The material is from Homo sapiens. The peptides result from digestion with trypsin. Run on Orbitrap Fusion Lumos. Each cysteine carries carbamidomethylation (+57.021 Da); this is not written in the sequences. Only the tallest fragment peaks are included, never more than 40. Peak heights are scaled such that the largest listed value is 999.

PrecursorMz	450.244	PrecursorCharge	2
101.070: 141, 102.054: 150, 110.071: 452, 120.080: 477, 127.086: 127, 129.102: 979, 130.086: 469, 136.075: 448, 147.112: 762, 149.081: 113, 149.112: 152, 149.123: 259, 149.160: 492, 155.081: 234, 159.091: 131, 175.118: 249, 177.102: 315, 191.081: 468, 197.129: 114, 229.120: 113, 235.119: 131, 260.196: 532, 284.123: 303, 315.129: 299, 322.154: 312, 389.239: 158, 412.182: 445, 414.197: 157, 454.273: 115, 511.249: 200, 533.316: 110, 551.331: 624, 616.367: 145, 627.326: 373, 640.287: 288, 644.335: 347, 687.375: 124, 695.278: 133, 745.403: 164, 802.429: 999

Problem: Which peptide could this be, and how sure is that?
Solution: PGEQVELK (confident, 99%)

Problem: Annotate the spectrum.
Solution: Imm-Q at 101.070, Imm-E at 102.054, a2 at 127.086, y1-H2O at 129.102, y1-NH3 at 130.086, y1 at 147.112, b2 at 155.081, y2 at 260.196, b3 at 284.123, internal GEQ at 315.129, y3 at 389.239, b4 at 412.182, internal GEQV at 414.197, b5 at 511.249, y5 at 616.367, b6 at 640.287, y6 at 745.403, y7 at 802.429

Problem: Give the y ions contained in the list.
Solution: y1, y2, y3, y5, y6 and y7.

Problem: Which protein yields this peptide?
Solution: Hypoxia up-regulated protein 1 (HYOU1, Q9Y4L1), residues 616 to 623.

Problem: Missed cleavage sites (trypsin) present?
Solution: No, none.